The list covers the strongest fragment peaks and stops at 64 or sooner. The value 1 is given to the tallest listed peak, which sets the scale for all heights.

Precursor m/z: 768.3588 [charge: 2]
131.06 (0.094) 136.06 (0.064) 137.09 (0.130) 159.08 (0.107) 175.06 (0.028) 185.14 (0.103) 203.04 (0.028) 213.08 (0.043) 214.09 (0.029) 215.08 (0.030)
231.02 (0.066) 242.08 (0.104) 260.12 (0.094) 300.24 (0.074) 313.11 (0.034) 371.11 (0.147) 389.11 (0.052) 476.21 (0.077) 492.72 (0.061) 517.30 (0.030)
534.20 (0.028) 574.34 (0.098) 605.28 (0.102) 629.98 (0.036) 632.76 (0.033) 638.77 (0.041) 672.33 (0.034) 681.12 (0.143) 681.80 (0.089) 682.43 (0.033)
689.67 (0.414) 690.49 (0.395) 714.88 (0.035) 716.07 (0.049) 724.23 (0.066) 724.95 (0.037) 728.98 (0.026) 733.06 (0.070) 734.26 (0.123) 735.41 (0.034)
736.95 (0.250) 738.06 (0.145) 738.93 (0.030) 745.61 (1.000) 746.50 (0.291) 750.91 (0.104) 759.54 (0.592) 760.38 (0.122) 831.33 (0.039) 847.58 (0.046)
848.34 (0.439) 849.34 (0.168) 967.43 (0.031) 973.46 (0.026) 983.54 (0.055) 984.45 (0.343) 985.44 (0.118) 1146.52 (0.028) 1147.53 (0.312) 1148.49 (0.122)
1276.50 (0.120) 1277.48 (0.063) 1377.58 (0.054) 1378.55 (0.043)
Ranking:
- SATEYK[Label:13C(6)15N(2)]NEEYQR[Label:13C(6)15N(4)]	very high
Modified residues: a heavy SILAC label on K6 and a heavy SILAC label on R12 | Molecular formula: C52[13C]12H96N12[15N]6O25 | Theoretical neutral mass: 1534.7019 Da | Precursor error: +0.8 ppm | Intensity explained: 54% | Bonds covered: 11 of 11 | Protein match: YTH domain-containing protein 1 (YTHDC1, Q96MU7) | Residues: 91-102 | Protein's organism: Homo sapiens | Observed mass: 1534.703 Da | Residues the ladder does not order: none
Marked peaks: 759.54 prec-H2O(2+), 848.34 y6, 689.67 y10(2+), 984.45 y7, 1147.53 y8, 849.34 y6 13C, 371.11 b4-H2O, 734.26 y5, 1148.49 y8 13C, 1276.50 y9, 985.44 y7 13C, 159.08 b2, 242.08 b3-H2O, 185.14 y1, 605.28 y4, 574.34 y8(2+), 131.06 a2, 260.12 b3, 476.21 y3, 136.06 Y immonium, 1277.48 y9 13C, 492.72 y7(2+), 1377.58 y10, 389.11 b4, 1378.55 y10 13C, 638.77 y9(2+), 831.33 y6-NH3, 724.95 y11(2+), 313.11 y2, 735.41 y5 13C, 967.43 y7-NH3, 534.20 b5-H2O

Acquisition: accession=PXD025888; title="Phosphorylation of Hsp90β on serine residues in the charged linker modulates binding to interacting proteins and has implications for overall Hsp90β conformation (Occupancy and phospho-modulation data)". The specimen is from Homo sapiens. The instrument was Orbitrap Fusion. MS2 resolution: low (0.5 m/z tolerance).